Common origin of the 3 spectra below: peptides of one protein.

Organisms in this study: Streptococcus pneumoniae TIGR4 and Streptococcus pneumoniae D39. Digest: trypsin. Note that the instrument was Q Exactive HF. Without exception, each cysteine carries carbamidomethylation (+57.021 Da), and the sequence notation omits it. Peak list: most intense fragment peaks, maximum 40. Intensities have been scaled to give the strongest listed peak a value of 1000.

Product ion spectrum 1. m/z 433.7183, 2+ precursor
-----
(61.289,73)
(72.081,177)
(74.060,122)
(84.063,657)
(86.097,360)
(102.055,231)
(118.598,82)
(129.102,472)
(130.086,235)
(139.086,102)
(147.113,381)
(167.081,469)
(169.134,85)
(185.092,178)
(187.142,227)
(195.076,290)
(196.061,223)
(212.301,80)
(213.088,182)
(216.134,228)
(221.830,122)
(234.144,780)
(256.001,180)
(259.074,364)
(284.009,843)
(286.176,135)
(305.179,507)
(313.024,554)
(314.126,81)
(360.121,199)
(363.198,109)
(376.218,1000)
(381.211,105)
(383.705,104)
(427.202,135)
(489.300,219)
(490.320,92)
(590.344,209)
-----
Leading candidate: EM[Oxidation]TIAASK
Chance of being right: 0.99
What each peak is:
74.060 Imm-T
86.097 Imm-L/I
102.055 a1
129.102 y1-H2O
130.086 y1-NH3
147.113 y1
213.088 b2-CH4SO
216.134 y2-H2O
234.144 y2
259.074 b2-H2O
286.176 int TIA
305.179 y3
360.121 b3-H2O
376.218 y4
489.300 y5
590.344 y6

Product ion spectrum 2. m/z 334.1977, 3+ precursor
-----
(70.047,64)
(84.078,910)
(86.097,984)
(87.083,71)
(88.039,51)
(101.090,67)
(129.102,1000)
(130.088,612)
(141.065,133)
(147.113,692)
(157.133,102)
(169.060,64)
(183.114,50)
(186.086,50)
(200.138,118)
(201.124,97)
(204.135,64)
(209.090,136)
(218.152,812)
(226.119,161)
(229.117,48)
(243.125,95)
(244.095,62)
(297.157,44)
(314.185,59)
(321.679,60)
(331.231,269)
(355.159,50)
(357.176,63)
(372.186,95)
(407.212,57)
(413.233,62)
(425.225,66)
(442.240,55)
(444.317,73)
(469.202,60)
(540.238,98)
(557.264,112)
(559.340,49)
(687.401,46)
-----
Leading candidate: ANKQDLIAK
Chance of being right: 0.99
What each peak is:
86.097 Imm-L/I
88.039 Imm-D
129.102 y1-H2O
130.088 y1-NH3
147.113 y1
169.060 b2-NH3
186.086 b2
200.138 y2-H2O
201.124 y2-NH3
218.152 y2
229.117 int DL
297.157 b3-NH3
314.185 b3
331.231 y3
357.176 int QDL
372.186 int KQD
442.240 b4
444.317 y4
540.238 b5-NH3
557.264 b5
559.340 y5
687.401 y6

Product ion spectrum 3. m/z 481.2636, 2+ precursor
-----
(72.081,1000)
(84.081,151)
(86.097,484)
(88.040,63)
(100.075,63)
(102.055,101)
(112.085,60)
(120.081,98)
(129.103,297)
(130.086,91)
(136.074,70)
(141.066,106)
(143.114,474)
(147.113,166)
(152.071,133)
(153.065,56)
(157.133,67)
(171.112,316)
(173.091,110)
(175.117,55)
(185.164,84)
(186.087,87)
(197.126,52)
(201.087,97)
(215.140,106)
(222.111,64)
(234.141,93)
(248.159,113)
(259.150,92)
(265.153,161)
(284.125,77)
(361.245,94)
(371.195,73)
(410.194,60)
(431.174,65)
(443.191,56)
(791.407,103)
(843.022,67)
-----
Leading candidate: VAEATELTK
Chance of being right: 0.99
What each peak is:
72.081 Imm-V
84.081 Imm-K-NH3
86.097 Imm-L/I
102.055 Imm-E
129.103 y1-H2O
130.086 y1-NH3
147.113 y1
171.112 b2
173.091 int AT
197.126 int LT-H2O
201.087 int AE
215.140 int LT
248.159 y2
361.245 y3
371.195 b4
431.174 int EATE
791.407 y7

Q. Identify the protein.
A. DNA-binding protein HU (hup, A0A0H2ZMW4, Streptococcus pneumoniae).

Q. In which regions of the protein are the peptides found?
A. ANKQDLIAK (2-10), VAEATELTK (11-19), EMTIAASK (69-76).

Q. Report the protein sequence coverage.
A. 26 of 91 residues (29%).